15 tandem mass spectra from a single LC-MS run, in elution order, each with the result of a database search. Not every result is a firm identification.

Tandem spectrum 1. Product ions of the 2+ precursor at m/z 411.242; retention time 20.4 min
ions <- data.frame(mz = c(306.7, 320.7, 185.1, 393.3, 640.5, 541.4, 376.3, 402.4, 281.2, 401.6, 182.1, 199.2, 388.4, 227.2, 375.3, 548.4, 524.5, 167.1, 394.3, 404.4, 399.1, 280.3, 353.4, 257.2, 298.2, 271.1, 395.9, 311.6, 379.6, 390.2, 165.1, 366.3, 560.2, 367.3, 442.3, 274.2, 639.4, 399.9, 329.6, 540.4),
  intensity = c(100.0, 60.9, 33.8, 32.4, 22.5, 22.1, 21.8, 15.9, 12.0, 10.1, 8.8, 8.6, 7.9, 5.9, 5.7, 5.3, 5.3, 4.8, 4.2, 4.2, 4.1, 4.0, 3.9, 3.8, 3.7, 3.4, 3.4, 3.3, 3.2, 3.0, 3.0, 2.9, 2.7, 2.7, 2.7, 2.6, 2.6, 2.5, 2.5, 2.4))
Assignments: y1 = 182.1, y2 = 281.2, y5 = 548.4, b2 = 274.2, b4 = 442.3, b5 = 541.4, b6 = 640.5, b6++ = 320.7, b2-NH3 = 257.2, b3-H2O = 353.4, b5-NH3 = 524.5, p-H2O++ = 402.4
Interpretation: HK[Label:13C(6)15N(2)]PAVVY
Est. probability: 0.95
Next best: -
Order taken from the database: H1-K2, P3-A4

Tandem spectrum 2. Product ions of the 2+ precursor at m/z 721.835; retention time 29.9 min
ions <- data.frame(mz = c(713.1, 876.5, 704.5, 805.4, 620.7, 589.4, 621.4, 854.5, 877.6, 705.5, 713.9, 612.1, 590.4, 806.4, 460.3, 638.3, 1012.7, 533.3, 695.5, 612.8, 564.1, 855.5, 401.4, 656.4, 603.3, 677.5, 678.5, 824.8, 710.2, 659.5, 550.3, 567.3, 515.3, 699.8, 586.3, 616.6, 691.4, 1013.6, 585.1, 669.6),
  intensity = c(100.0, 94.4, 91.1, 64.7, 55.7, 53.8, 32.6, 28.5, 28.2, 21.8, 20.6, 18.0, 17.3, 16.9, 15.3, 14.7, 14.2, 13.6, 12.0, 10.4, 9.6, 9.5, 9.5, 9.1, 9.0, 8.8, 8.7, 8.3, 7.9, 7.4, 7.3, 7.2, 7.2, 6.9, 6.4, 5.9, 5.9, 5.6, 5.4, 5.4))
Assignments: y3 = 460.3, y4 = 589.4, y5 = 704.5, y6 = 805.4, y7 = 876.5, y8 = 1012.7, y9++ = 564.1, y10++ = 620.7, b5 = 567.3, b6 = 638.3, b8 = 854.5, y10-H2O++ = 612.1, b5-NH3 = 550.3, p-H2O++ = 713.1, y4 M+1 = 590.4, y5 M+1 = 705.5, y6 M+1 = 806.4, b8 M+1 = 855.5, y7 M+1 = 877.6, y8 M+1 = 1013.6
Interpretation: SDNNK[Label:13C(6)15N(2)]ATDEFQR[Label:13C(6)15N(4)]
Est. probability: 0.99
Next best: -
Order taken from the database: S1-D2, F10-R12

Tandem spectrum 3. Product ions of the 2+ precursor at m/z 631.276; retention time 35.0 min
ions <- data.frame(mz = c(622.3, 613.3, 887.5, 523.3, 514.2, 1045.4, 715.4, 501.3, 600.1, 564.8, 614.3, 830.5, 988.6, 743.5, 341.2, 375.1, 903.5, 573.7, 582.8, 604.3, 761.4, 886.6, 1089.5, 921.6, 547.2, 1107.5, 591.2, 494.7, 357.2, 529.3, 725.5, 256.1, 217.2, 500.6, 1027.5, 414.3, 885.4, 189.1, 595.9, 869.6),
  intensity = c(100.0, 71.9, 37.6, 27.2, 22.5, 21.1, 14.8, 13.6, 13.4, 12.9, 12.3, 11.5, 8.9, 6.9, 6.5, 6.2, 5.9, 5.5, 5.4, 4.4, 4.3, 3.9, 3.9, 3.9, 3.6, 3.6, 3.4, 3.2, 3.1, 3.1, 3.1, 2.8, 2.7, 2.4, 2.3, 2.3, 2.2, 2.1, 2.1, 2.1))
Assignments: y3 = 341.2, y4 = 501.3, y5 = 614.3, y6 = 715.4, y7 = 830.5, y8 = 887.5, y9 = 988.6, y9++ = 494.7, y10 = 1045.4, y10++ = 523.3, b2 = 217.2, b4 = 375.1, b6 = 547.2, b8 = 761.4, b11 = 1107.5, y8-H2O = 869.6, y10-H2O = 1027.5, y10-H2O++ = 514.2, y11-H2O++ = 564.8, b3-H2O = 256.1, b4-H2O = 357.2, b5-H2O = 414.3, b6-H2O = 529.3, b9-H2O = 903.5, b11-H2O = 1089.5, a2 = 189.1, p-H2O++ = 622.3
Interpretation: DTGTGDTLC[Carbamidomethyl]GEK[Label:13C(6)15N(2)]
Est. probability: 0.99
Next best: -
Order taken from the database: D1-T2, G10-E11

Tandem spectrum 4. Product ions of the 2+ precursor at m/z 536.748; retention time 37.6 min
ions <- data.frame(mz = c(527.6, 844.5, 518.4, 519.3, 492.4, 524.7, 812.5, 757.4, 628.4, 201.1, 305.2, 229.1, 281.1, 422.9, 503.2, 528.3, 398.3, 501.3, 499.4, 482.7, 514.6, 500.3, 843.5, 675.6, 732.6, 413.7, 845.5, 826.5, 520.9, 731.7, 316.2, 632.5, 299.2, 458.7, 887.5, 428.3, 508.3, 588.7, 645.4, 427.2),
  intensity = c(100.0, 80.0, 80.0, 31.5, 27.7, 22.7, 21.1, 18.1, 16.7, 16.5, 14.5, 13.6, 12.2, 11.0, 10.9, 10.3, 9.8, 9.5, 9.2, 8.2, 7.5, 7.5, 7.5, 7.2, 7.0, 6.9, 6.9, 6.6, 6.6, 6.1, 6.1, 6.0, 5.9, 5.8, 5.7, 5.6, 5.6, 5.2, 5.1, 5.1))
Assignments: y4 = 428.3, y5 = 499.4, y6 = 628.4, y7 = 757.4, y8 = 844.5, y8++ = 422.9, b2 = 229.1, b3 = 316.2, b6 = 645.4, y8-H2O = 826.5, b4-H2O = 427.2, b8-H2O = 843.5, a2 = 201.1, p-H2O++ = 527.6, y8 M+1 = 845.5
Interpretation: DLSEEAESGK[Label:13C(6)15N(2)]
Est. probability: 0.99
Next best: -
Order taken from the database: D1-L2, E7-K10

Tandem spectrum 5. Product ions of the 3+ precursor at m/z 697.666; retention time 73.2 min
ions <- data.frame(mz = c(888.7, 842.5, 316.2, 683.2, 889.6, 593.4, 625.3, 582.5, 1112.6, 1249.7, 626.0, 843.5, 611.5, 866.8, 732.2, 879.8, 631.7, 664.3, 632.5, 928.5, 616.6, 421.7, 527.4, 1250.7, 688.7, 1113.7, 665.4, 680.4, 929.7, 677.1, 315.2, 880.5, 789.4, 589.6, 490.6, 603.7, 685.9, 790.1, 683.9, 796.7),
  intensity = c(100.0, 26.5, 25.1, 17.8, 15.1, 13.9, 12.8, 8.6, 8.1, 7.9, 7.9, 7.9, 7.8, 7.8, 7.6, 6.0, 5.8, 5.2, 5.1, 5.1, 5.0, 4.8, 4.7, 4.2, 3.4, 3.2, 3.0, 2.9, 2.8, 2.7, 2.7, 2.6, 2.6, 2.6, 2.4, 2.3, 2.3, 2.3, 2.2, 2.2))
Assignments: y2 = 316.2, y7 = 842.5, y10++ = 582.5, y13++ = 796.7, y15+++ = 593.4, b8 = 928.5, b10 = 1112.6, b11 = 1249.7, b11++ = 625.3, b16++ = 888.7, y7 M+1 = 843.5, b8 M+1 = 929.7, b10 M+1 = 1113.7, b11 M+1 = 1250.7
Interpretation: TPDGEFR[Label:13C(6)15N(4)]DIAHPINSDMR[Label:13C(6)15N(4)]
Est. probability: 0.90
Next best: -
Order taken from the database: T1-D3, G4-E5, F6-D8, I9-A10, P12-D16, M17-R18

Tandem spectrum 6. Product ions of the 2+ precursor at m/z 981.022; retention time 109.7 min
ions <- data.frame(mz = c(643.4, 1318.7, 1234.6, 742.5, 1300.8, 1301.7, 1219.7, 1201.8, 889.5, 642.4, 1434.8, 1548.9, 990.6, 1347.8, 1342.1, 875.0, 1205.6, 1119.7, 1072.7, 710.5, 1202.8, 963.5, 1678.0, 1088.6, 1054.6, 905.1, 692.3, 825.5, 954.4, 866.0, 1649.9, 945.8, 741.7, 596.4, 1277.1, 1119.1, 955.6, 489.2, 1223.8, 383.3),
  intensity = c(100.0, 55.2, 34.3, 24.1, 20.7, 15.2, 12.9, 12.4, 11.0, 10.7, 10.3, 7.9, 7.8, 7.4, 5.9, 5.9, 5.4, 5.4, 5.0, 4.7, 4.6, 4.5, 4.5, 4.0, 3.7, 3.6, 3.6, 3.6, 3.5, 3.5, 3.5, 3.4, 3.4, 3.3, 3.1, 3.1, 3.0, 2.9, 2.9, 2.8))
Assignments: y3 = 383.3, y5 = 643.4, y6 = 742.5, y7 = 889.5, y8 = 990.6, y9 = 1119.7, y10 = 1234.6, y11 = 1347.8, y12 = 1434.8, y13 = 1548.9, y14 = 1649.9, y15++ = 875.0, b10 = 1072.7, b11 = 1219.7, b12 = 1318.7, b15 = 1678.0, b6-H2O = 596.4, b7-NH3 = 710.5, b10-H2O = 1054.6, b11-H2O = 1201.8, b12-H2O = 1300.8, b11-H2O M+1 = 1202.8
Interpretation: VIVTNSIDETFVPYVEK[Label:13C(6)15N(2)]
Est. probability: 0.99
Next best: -
Order taken from the database: V1-I2, P13-Y14, E16-K17

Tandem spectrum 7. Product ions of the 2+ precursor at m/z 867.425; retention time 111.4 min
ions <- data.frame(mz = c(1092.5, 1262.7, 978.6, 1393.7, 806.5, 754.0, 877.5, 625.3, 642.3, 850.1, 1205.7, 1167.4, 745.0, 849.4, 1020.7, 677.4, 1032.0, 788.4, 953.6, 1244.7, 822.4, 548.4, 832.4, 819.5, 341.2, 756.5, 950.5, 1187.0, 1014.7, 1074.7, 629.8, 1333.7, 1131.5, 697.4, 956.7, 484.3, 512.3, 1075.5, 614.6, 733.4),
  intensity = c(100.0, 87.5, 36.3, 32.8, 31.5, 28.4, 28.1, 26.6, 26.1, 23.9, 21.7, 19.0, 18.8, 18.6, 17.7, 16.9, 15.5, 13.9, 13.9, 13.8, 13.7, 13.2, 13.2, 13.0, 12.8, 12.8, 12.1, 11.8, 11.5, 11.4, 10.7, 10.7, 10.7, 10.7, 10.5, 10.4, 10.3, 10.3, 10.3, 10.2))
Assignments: y4 = 548.4, y5 = 677.4, y6 = 806.5, y7 = 877.5, y8 = 978.6, y9 = 1092.5, y10 = 1205.7, y11 = 1262.7, y12 = 1393.7, y12++ = 697.4, y13++ = 754.0, b3 = 341.2, b6 = 642.3, b7 = 756.5, b12 = 1333.7, y6-H2O = 788.4, y11-H2O = 1244.7, y13-H2O++ = 745.0, b5-NH3 = 512.3, b6-NH3 = 625.3
Interpretation: LNIMGINTAEEFSER[Label:13C(6)15N(4)]
Est. probability: 0.99
Next best: -
Order taken from the database: L1-N2, S13-R15

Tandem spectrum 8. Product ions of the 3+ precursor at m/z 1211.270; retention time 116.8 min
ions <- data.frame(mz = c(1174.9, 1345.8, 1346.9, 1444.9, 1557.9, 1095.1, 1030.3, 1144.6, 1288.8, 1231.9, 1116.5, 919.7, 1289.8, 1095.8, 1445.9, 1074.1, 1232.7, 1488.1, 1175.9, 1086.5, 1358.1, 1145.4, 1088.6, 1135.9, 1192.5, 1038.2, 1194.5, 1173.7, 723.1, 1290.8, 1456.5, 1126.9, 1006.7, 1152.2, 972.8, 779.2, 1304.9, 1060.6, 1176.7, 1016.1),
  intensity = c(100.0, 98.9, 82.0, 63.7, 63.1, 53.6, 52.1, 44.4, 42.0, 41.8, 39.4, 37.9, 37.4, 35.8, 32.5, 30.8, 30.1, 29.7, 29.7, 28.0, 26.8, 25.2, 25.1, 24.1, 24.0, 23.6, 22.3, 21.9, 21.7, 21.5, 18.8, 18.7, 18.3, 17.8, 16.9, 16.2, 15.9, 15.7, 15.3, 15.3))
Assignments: y9 = 919.7, y10 = 1006.7, y12 = 1174.9, y13 = 1231.9, y14 = 1288.8, y15 = 1345.8, y16 = 1444.9, y16++ = 723.1, y17 = 1557.9, y30+++ = 1030.3, b14 = 1488.1, b19++ = 1038.2, b18-H2O++ = 972.8, b23-H2O++ = 1192.5, b26-H2O++ = 1304.9, y12 M+1 = 1175.9, y13 M+1 = 1232.7, y14 M+1 = 1289.8, y15 M+1 = 1346.9, y16 M+1 = 1445.9
Interpretation: LGSTADASEFENK[Label:13C(6)15N(2)]EPYDVLIVGGGPASGSAAIYTAR[Label:13C(6)15N(4)]
Est. probability: 0.90
Next best: -
Order taken from the database: L1-D6, A7-E14, P15-L19, P25-A26, G28-R36

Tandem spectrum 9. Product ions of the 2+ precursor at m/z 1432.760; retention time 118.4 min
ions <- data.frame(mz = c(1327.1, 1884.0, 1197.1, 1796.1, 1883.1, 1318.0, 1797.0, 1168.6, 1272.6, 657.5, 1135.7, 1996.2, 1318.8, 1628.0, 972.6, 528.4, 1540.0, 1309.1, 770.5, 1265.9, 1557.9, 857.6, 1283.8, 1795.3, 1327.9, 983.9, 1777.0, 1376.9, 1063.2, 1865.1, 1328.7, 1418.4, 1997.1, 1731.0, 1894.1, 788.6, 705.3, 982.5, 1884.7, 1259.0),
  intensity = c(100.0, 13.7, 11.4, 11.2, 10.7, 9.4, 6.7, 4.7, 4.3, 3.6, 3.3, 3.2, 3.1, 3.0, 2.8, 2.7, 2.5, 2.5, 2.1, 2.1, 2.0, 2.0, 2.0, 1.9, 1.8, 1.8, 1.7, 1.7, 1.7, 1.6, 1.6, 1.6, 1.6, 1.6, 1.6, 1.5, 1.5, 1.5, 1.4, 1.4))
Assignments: y9 = 972.6, y10 = 1135.7, y11 = 1272.6, y15 = 1628.0, y17 = 1796.1, y18 = 1883.1, y19 = 1996.2, y23++ = 1197.1, y25++ = 1327.1, y14-NH3 = 1540.0, y25-H2O++ = 1318.0, y17 M+1 = 1797.0, y18 M+1 = 1884.0, y19 M+1 = 1997.1
Interpretation: IVPYGPIEISPAAQGVHYGQSVFEGLK[Label:13C(6)15N(2)]
Est. probability: 0.90
Next best: -
Order taken from the database: I1-V2, P3-Y4, G5-E8, P11-A12, A13-V16, G19-K27

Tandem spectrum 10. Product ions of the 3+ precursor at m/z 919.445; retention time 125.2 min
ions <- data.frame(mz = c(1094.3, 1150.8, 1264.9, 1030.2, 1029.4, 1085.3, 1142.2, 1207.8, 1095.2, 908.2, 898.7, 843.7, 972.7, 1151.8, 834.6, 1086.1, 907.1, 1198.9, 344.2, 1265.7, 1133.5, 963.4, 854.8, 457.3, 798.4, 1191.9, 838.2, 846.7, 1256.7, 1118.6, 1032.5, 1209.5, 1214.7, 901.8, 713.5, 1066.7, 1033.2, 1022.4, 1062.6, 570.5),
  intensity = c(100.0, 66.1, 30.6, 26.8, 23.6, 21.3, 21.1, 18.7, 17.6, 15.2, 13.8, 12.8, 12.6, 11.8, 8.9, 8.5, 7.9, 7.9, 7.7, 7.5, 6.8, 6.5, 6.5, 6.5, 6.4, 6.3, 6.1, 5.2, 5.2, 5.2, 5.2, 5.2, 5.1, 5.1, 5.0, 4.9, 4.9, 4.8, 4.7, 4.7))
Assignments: y13++ = 834.6, y14++ = 908.2, y15++ = 972.7, y16++ = 1029.4, y17++ = 1094.3, y18++ = 1150.8, y20++ = 1264.9, y20+++ = 843.7, b3 = 344.2, b4 = 457.3, b5 = 570.5, b17++ = 1066.7, y15-H2O++ = 963.4, y17-H2O++ = 1085.3
Interpretation: DLDLLENEFNEHPEWHLHIYGK[Label:13C(6)15N(2)]
Est. probability: 0.90
Next best: -
Order taken from the database: D1-L2, N10-L17, H18-K22

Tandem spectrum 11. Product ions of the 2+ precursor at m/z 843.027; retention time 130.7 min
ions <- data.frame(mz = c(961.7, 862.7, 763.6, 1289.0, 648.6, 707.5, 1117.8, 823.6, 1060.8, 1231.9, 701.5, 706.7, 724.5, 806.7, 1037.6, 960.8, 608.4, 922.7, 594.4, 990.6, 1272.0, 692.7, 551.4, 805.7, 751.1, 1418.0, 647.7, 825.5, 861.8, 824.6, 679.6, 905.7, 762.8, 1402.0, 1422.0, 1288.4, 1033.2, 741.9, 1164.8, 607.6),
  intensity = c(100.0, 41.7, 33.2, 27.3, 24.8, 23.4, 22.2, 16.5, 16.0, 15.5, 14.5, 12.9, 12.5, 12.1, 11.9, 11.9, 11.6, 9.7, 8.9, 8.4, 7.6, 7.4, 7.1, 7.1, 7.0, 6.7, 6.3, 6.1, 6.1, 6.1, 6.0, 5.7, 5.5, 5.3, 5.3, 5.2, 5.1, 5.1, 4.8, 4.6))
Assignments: y6 = 648.6, y7 = 763.6, y8 = 862.7, y9 = 961.7, y10 = 1060.8, y11 = 1117.8, y12 = 1231.9, y13 = 1289.0, y14 = 1402.0, y14++ = 701.5, y15++ = 751.1, b8 = 724.5, b9 = 823.6, b10 = 922.7, b11 = 1037.6, b15 = 1418.0, y13-NH3 = 1272.0, y14-H2O++ = 692.7, b6-NH3 = 551.4, b7-NH3 = 608.4, b8-NH3 = 707.5, b9-H2O = 805.7, b10-NH3 = 905.7, b9 M+1 = 824.6
Interpretation: LAVIGNGVVVDPVALLK[Label:13C(6)15N(2)]
Est. probability: 0.99
Next best: -
Order taken from the database: L1-A2, P12-L15, L16-K17

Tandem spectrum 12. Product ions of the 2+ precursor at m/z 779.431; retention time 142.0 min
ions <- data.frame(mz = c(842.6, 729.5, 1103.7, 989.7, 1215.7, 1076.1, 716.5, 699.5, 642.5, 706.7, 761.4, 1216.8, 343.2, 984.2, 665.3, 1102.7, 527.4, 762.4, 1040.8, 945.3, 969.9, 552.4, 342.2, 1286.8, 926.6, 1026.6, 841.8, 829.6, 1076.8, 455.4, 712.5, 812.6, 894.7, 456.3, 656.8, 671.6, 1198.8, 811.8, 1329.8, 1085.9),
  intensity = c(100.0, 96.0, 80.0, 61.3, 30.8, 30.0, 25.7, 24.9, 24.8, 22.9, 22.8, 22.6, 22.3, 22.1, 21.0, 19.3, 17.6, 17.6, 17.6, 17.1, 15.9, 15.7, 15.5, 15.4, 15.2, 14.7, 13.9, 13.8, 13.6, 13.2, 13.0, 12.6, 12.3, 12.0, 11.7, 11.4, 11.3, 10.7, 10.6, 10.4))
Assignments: y3 = 343.2, y5 = 527.4, y6 = 642.5, y7 = 729.5, y8 = 842.6, y9 = 989.7, y10 = 1103.7, y11 = 1216.8, y12 = 1329.8, b3 = 342.2, b4 = 455.4, b6 = 716.5, b7 = 829.6, b10 = 1102.7, b11 = 1215.7, b12 = 1286.8, y7-NH3 = 712.5, b5-NH3 = 552.4, b6-NH3 = 699.5, b7-NH3 = 812.6, y11-H2O or b11-NH3 = 1198.8
Interpretation: VELLNFISDAIASR[Label:13C(6)15N(4)]
Est. probability: 0.99
Next best: -
Order taken from the database: V1-E2, S13-R14

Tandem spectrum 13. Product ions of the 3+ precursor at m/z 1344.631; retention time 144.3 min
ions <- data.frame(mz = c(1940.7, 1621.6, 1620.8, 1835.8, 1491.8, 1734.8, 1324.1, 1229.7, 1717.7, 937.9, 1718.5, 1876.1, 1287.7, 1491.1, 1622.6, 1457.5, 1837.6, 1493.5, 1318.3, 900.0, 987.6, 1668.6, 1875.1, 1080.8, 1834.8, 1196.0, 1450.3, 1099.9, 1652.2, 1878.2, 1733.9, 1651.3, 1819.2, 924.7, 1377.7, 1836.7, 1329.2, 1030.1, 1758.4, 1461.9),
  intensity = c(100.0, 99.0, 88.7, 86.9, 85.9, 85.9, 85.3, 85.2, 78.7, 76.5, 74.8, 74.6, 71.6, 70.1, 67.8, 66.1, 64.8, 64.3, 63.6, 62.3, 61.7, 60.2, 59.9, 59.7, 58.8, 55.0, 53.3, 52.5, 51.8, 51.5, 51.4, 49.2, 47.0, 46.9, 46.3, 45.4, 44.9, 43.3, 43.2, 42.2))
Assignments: none
Interpretation: unidentified

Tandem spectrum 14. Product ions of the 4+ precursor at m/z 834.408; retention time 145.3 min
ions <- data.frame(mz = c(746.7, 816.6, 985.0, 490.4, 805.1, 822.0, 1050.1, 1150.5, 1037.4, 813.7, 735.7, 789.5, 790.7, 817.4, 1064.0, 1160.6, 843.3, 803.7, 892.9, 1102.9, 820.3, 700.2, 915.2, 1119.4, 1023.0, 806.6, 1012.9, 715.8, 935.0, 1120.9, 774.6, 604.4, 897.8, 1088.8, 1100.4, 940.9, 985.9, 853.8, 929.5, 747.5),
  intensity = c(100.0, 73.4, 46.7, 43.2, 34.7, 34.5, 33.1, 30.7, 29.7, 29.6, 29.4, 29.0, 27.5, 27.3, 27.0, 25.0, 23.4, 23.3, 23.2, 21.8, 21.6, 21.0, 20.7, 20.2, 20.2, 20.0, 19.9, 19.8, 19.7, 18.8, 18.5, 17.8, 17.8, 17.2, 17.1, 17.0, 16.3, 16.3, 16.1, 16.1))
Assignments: b21++ = 1102.9, b22++ = 1160.6, b19-H2O++ = 1023.0
Interpretation: NLNPDFTMGHSLGEYSSLVAADVLSFEDAVK[Label:13C(6)15N(2)]
Est. probability: 0.45
Next best: something else (0.55)

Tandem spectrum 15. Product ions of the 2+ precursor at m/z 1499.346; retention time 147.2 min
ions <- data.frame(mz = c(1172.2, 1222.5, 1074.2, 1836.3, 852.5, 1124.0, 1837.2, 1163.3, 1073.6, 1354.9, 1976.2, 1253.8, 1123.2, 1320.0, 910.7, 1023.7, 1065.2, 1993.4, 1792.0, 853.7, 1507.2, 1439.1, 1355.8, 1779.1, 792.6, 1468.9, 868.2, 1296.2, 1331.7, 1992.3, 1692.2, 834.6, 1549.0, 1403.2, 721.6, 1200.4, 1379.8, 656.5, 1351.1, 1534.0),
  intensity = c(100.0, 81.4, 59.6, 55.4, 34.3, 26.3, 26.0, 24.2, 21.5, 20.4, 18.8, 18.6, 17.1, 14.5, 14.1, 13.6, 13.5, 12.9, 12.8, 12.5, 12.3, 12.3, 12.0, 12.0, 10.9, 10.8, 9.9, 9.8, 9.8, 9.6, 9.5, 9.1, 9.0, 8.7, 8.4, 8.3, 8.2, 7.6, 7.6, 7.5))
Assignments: y8 = 910.7, y9 = 1023.7, y11 = 1253.8, y12 = 1354.9, y16 = 1779.1, y17 = 1836.3, y19 = 1992.3, y21++ = 1073.6, y22++ = 1123.2, y24++ = 1222.5, b7 = 656.5, b9 = 852.5, b9-H2O = 834.6, b9 M+1 = 853.7, y12 M+1 = 1355.8, y17 M+1 = 1837.2, y19 M+1 = 1993.4
Interpretation: EIAGAITPVPGGVGPLTITMVLNNTLLAEK[Label:13C(6)15N(2)]
Est. probability: 0.90
Next best: -
Order taken from the database: E1-I6, P10-G11, G12-V13, P15-I18, M20-V21, N23-K30

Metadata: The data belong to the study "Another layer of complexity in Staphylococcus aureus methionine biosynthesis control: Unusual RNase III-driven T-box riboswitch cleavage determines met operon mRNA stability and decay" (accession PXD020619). The sample originates from Staphylococcus aureus subsp. aureus str. Newman. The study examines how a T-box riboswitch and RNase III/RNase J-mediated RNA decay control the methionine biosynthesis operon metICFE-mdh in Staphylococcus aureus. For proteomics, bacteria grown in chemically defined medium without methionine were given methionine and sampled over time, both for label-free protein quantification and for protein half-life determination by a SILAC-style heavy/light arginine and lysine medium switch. Proteins were proteolysed with trypsin. Ion dissociation was performed by CID. Fragments were measured at unit resolution, so match them within 0.5 m/z.